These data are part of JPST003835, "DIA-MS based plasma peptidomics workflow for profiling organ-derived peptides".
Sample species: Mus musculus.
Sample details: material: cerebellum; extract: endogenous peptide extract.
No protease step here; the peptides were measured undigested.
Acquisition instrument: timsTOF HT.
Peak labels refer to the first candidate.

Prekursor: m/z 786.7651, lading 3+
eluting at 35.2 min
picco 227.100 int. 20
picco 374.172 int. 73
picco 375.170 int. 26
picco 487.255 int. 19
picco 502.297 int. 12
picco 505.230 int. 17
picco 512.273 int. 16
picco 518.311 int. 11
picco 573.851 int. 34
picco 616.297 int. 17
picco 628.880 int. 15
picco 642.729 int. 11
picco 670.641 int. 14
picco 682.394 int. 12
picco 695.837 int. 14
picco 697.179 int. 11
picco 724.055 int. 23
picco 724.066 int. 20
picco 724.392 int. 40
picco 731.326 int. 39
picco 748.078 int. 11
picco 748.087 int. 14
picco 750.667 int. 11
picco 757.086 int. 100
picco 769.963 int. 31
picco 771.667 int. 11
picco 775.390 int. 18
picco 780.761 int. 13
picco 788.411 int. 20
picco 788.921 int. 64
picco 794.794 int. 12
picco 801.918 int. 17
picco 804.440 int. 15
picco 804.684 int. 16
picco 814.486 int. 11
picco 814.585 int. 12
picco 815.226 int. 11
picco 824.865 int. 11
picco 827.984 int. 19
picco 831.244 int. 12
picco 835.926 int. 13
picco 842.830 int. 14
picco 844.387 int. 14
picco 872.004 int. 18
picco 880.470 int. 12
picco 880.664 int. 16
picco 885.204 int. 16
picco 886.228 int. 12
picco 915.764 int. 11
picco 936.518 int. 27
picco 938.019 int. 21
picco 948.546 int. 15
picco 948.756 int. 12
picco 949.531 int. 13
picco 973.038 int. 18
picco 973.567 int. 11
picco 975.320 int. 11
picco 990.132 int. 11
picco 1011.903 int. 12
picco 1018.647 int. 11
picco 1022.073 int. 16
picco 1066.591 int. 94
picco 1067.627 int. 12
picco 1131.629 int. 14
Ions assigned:
  814.486 y15++
  872.004 y16++
  936.518 y17++
  1066.591 y19++
  227.100 b2+
  374.172 b3+
  487.255 b4+
  616.297 b5+
  731.326 b6+
  780.761 prec-H2O+++
  505.230 internal FLED
Interpretation: PEFLEDPSVLTKDKLKSELVA
Reliability: 90%
Runners-up: none close
Modified residues: none
Share of listed intensity explained: 27%
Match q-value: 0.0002
Order not fixed by the main ion series: P1-E2, P7-A21